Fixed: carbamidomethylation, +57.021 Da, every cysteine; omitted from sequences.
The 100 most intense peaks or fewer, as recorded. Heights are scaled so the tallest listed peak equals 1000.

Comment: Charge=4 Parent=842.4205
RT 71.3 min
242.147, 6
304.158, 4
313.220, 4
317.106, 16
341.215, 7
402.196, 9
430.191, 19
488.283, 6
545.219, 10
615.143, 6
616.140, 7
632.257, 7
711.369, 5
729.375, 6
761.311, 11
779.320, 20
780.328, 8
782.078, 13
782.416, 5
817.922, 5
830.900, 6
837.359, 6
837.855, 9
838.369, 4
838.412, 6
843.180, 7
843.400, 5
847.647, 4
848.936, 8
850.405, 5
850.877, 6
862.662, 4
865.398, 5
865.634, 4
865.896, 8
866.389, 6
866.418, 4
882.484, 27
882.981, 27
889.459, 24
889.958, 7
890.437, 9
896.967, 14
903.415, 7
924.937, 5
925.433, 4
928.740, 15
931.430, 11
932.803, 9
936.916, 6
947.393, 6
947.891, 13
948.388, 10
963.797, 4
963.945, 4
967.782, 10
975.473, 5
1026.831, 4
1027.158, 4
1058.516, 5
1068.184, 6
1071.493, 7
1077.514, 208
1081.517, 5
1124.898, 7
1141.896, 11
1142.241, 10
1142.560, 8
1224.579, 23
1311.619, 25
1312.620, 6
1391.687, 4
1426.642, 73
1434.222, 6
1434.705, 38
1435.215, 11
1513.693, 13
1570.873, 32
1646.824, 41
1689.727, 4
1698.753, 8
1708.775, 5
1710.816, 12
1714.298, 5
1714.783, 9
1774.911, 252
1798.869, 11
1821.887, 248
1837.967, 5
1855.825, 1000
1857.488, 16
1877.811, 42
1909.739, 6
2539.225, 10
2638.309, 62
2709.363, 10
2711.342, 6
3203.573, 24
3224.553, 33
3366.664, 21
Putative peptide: GLESISAAPSLGGVESLATLPIDTSHGSVSQDDR, 0.60
Annotation: 2638.309 y(26), 1646.824 y(33)-NH3++, 3366.664 precursor, 1513.693 y(14), 1710.816 y(16)-NH3, 1798.869 y(17), 2709.363 y(27), 1142.560 y(22)++, 1434.222 y(29)++, 729.375 b(8), 711.369 b(8)-H2O

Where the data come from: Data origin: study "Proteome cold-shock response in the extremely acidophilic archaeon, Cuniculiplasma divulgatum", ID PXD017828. In terms of species, the sample is from Cuniculiplasma divulgatum. Conditions of this sample: strain: S5 (JCM 30642T); material: cells; medium: modified DSMZ medium 88. Digest: trypsin.